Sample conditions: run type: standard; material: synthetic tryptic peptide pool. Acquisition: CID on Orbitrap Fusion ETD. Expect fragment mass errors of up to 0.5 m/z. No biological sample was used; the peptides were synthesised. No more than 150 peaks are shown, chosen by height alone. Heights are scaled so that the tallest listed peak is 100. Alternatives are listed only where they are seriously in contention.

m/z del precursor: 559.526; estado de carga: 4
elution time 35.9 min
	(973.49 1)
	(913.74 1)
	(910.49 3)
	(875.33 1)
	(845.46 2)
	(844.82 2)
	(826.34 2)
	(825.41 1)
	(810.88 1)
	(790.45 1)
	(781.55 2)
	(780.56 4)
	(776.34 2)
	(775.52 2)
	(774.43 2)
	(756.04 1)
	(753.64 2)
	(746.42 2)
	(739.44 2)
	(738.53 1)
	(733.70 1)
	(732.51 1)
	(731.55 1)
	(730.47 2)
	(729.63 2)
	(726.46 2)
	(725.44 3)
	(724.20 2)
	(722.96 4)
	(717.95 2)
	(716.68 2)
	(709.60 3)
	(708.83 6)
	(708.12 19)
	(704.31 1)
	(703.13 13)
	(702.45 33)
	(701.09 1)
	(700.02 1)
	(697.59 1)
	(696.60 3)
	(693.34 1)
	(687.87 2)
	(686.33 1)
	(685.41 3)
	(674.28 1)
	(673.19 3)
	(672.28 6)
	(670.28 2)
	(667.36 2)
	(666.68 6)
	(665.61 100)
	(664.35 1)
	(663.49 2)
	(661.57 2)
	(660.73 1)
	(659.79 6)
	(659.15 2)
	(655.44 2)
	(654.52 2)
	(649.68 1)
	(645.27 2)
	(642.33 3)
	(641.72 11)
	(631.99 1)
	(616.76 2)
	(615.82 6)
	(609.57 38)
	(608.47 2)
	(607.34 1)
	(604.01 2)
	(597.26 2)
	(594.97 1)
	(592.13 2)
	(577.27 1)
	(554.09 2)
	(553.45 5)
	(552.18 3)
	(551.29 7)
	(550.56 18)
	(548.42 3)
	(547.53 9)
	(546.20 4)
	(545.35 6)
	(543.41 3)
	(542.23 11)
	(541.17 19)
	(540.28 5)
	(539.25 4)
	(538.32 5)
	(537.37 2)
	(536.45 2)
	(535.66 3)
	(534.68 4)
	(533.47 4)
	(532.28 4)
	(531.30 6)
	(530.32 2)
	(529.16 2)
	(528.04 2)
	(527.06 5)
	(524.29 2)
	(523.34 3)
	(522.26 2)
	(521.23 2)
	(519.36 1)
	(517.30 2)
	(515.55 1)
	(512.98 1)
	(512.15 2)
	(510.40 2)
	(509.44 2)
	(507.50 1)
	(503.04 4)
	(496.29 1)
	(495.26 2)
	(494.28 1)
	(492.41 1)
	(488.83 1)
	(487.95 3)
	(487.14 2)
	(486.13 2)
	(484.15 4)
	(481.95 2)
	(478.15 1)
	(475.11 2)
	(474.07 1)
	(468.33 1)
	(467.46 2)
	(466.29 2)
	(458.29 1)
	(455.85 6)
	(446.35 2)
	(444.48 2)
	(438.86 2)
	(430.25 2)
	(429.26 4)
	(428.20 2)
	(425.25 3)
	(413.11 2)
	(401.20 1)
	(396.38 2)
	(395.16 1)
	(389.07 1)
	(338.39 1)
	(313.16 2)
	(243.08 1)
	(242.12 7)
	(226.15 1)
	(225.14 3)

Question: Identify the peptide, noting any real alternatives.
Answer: IQAPHEDLTC(cam)C(cam)PQRFLHL, very high

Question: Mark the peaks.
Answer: y5 = 685.41; y7 = 910.49; y14^3 = 609.57; y15^3 = 641.72; y16^3 = 665.61; y17^3 = 708.12; b2 = 242.12; b5 = 547.53; b12-18^2 = 703.13; b5 13C = 548.42; y5 13C = 686.33

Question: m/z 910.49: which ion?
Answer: m/z 910.49 is due to y7, that is, the last 7 residues (PQRFLHL), charge 1+.